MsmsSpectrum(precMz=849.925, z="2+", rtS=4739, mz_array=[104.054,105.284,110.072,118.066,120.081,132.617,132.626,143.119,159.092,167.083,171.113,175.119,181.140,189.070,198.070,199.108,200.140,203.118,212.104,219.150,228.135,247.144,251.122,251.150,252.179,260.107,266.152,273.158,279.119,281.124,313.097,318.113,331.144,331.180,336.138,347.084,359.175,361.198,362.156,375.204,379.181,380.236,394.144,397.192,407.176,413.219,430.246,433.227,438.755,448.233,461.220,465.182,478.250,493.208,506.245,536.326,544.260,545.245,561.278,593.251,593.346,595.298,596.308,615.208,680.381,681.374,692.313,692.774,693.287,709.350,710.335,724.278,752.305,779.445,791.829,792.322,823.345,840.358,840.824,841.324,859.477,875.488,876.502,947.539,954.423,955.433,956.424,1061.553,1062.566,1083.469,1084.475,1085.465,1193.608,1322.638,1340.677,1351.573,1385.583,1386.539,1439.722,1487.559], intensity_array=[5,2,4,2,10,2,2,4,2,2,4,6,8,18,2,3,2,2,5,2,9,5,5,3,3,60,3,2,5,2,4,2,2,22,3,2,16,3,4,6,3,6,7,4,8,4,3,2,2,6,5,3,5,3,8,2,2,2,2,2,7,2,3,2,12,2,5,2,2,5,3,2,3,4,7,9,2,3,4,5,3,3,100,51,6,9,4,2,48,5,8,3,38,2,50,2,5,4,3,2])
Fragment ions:
m/z 181.140: y1
m/z 252.179: y2
m/z 380.236: y4
m/z 536.326: y6
m/z 593.346: y7
m/z 680.381: y8
m/z 779.445: y9
m/z 876.502: y10
m/z 438.755: y10^2
m/z 947.539: y11
m/z 1062.566: y12
m/z 1193.608: y13
m/z 1340.677: y14
m/z 189.070: b2
m/z 260.107: b3
m/z 359.175: b4
m/z 506.245: b5
m/z 823.345: b8
m/z 859.477: y10-NH3
m/z 430.246: y10-NH3^2
m/z 331.180: a4
m/z 478.250: a5
m/z 143.119: internal AV-CO
m/z 171.113: internal AV
m/z 219.150: internal VF-CO
m/z 228.135: internal GAV
m/z 247.144: internal VF
m/z 251.122: internal FM-CO
m/z 279.119: internal FM
m/z 318.113: internal MDA
m/z 375.204: internal GAVF
m/z 394.144: internal FMD
m/z 465.182: internal FMDA
m/z 104.054: immonium M
m/z 120.081: immonium F
Candidates:
1. MGAVFMDAPVSGGVGAAR(+6): 99%
PTMs: a heavy SILAC label on R18
Molecular formula: C66[13C]6H117N21O22S2
Share of listed intensity explained: 70%

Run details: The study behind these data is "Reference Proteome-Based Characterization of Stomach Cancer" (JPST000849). The analysed material came from Homo sapiens. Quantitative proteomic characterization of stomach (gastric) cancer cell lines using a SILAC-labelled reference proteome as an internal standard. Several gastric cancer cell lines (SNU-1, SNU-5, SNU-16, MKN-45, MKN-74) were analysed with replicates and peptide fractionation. Digestion: trypsin. Instrument used: Q Exactive. Fragmentation used: HCD.